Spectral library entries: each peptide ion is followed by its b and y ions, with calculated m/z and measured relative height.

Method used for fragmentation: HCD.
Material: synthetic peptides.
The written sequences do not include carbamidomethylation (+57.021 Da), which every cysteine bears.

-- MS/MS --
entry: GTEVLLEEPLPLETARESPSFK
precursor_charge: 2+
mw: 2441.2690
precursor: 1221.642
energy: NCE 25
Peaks
478.2660  33 [y4]
871.4407  33 [b8]
1361.7059  33 [y12]
1571.8428  100 [y14]
1700.8854  33 [y15]

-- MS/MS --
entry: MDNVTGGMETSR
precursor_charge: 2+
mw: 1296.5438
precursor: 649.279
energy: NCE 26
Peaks
175.1190  2 [y1]
247.0747  9 [b2]
262.1510  1 [y2]
361.1176  34 [b3]
363.1987  3 [y3]
460.1860  17 [b4]
492.2412  4 [y4]
561.2337  6 [b5]
618.2552  1 [b6]
623.2817  2 [y5]
680.3032  11 [y6]
737.3246  44 [y7]
838.3723  100 [y8]
937.4407  12 [y9]
1051.4836  8 [y10]
1166.5106  5 [y11]

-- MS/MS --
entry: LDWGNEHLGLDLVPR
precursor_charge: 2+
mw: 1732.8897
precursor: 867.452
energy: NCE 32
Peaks
175.1190  17 [y1]
229.1183  6 [b2]
272.1717  78 [y2]
371.2401  16 [y3]
415.1976  3 [b3]
472.2191  7 [b4]
484.3242  69 [y4]
510.3035  14 [y9^2+]
574.8248  3 [y10^2+]
586.2620  4 [b5]
599.3511  21 [y5]
625.7936  2 [b11^2+]
631.8462  7 [y11^2+]
660.3569  20 [y12^2+]
712.4352  12 [y6]
715.3046  8 [b6]
753.3966  67 [y13^2+]
769.4567  100 [y7]
810.9101  13 [y14^2+]
852.3635  23 [b7]
882.5407  65 [y8]
965.4476  14 [b8]
1019.5997  46 [y9]
1022.4690  13 [b9]
1135.5531  7 [b10]
1148.6422  14 [y10]
1250.5801  12 [b11]
1262.6852  9 [y11]
1319.7067  14 [y12]
1363.6641  7 [b12]
1462.7325  6 [b13]
1505.7859  1 [y13]
1620.8129  1 [y14]

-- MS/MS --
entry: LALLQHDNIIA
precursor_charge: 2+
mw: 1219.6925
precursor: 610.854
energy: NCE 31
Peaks
185.1284  21 [b2]
203.1390  32 [y2]
298.2125  11 [b3]
411.2966  2 [b4]
453.2456  30 [b8^2+]
509.7876  12 [b9^2+]
539.3552  1 [b5]
676.4141  5 [b6]
682.3519  2 [y6]
791.4410  6 [b7]
810.4105  2 [y7]
905.4839  79 [b8]
923.4945  3 [y8]
1018.5680  100 [b9]
1036.5786  4 [y9]
1107.6157  2 [y10]

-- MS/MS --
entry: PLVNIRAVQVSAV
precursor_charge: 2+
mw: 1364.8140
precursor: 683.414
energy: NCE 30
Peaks
118.0863  9 [y1]
189.1234  21 [y2]
211.1441  46 [b2]
276.1554  13 [y3]
310.2125  14 [b3]
375.2238  5 [y4]
382.7425  3 [b7^2+]
424.2554  7 [b4]
432.2767  7 [b8^2+]
496.3060  100 [b9^2+]
503.2824  4 [y5]
537.3395  6 [b5]
545.8402  49 [b10^2+]
589.3562  38 [b11^2+]
624.8748  9 [b12^2+]
693.4406  5 [b6]
764.4777  5 [b7]
829.4890  7 [y8]
863.5461  24 [b8]
942.5731  4 [y9]
991.6047  32 [b9]
1056.6160  17 [y10]
1090.6731  23 [b10]
1155.6844  23 [y11]
1177.7052  11 [b11]
1248.7423  5 [b12]
1268.7686  5 [y12]

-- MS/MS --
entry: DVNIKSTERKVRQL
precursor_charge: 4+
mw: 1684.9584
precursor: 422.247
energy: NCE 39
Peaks
132.1019  9 [y1]
215.1026  7 [b2]
329.1456  2 [b3]
400.2667  12 [y6^2+]
415.5860  3 [y10^3+]
416.2616  6 [y3]
453.2806  1 [y11^3+]
464.7880  7 [y7^2+]
476.2757  3 [b12^3+]
491.2950  5 [y12^3+]
515.3118  20 [y8^2+]
558.8278  80 [y9^2+]
622.8753  100 [y10^2+]
643.4250  7 [y5]
679.4174  16 [y11^2+]
736.4388  5 [y12^2+]

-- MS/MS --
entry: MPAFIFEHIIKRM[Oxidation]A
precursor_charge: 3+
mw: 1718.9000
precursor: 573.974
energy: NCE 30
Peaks
229.1005  7 [b2]
300.1376  16 [b3]
374.2309  5 [y6^2+]
393.1915  6 [y3]
442.7604  9 [y7^2+]
447.2061  5 [b4]
487.2336  7 [b8^2+]
507.2817  8 [y8^2+]
521.2864  9 [y4]
560.2901  2 [b5]
580.8159  21 [y9^2+]
634.3705  20 [y5]
637.3579  29 [y10^2+]
664.3652  2 [b11^2+]
710.8921  61 [y11^2+]
746.4106  74 [y12^2+]
794.9371  100 [y13^2+]
836.4011  2 [b7]
884.5135  7 [y7]
1013.5561  4 [y8]
1160.6245  7 [y9]

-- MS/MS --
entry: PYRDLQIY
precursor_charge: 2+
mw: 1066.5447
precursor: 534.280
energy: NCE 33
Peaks
182.0812  25 [y1]
266.6294  4 [b4^2+]
295.1652  8 [y2]
323.1714  5 [b5^2+]
387.2007  36 [b6^2+]
417.2245  3 [b3]
443.7427  1 [b7^2+]
532.2514  10 [b4]
645.3355  19 [b5]
773.3940  100 [b6]
807.4359  3 [y6]
886.4781  11 [b7]
970.4993  5 [y7]